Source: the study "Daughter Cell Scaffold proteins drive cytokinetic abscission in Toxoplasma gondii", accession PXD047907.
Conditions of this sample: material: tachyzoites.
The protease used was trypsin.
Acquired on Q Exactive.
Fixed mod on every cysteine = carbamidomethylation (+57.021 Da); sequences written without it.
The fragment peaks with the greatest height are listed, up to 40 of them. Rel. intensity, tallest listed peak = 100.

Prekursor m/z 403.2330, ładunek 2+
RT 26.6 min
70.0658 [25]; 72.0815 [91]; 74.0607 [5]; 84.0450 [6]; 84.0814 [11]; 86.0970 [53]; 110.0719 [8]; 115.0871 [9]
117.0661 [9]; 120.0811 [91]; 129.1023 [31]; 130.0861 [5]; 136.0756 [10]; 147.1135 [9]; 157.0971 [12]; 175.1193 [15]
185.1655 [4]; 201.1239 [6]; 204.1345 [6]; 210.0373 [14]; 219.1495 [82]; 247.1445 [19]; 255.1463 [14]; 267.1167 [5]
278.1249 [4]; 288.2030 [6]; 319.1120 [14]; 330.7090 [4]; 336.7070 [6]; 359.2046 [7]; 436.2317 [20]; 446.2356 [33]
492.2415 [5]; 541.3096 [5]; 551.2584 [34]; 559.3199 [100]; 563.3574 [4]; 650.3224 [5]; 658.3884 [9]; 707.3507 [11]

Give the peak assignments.
y1 +R	175.1193
y3 +SP	359.2046
y4 +S	446.2356
y5 +L	559.3199
y6 +V	658.3884
b2 +FV	247.1445
y2-NH3	255.1463
y5-H2O	541.3096
a2	219.1495
int LS	201.1239
immonium P	70.0658
immonium V	72.0815
immonium L/I	86.0970
immonium F	120.0811

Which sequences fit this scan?
FVLSSPR - 0.99

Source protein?
HTH La-type RNA-binding domain-containing protein (TGGT1_268950, S7V5D6), residues 119 to 125.

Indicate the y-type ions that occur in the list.
y1, y3, y4, y5 and y6.

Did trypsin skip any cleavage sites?
No missed cleavages.

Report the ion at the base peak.
That peak, m/z 559.3199, is y5: the last 5 residues (LSSPR), charge 1+.